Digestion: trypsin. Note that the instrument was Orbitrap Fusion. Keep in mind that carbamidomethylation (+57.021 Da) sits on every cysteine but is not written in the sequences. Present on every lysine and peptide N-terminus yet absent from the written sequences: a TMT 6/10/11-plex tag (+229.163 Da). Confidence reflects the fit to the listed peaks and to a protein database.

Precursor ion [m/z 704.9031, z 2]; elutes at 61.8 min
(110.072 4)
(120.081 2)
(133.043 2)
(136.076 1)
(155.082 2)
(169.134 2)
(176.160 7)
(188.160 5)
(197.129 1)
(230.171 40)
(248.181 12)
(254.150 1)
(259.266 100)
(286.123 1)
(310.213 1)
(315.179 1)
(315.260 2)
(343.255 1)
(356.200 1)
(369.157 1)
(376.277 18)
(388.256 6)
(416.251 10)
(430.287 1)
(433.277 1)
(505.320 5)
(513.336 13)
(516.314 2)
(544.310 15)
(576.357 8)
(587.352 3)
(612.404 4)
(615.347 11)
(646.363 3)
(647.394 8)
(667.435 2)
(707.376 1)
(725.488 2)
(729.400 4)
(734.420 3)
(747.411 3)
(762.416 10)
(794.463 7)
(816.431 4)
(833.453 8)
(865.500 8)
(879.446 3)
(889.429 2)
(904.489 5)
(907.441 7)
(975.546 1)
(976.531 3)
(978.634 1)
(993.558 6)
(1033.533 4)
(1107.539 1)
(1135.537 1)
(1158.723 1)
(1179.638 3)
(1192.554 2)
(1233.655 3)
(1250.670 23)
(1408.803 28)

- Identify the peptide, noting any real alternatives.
  WQAFAAEK
Confidence: 99%

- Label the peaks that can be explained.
  Imm-F	120.081
cleaved tag	230.171
y(1)	376.277
a(1)	388.256
b(1)	416.251
y(2)	505.320
a(2)	516.314
b(2)	544.310
y(3)	576.357
a(3)	587.352
b(3)	615.347
y(4)	647.394
a(4)	734.420
b(4)	762.416
y(5)	794.463
b(5)-NH3	816.431
b(5)	833.453
y(6)	865.500
b(6)	904.489
y(7)-H2O	975.546
y(7)-NH3	976.531
y(7)	993.558
b(7)	1033.533
precursor	1408.803

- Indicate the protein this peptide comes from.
  Probable quorum-quenching lactonase YtnP (ytnP, O34760), residues 242 to 249.

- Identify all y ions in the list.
  y1, y2, y3, y4, y5, y6 and y7.

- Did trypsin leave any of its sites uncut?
  No.

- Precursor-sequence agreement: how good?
  Computed m/z 704.9031, giving 0.0 ppm error.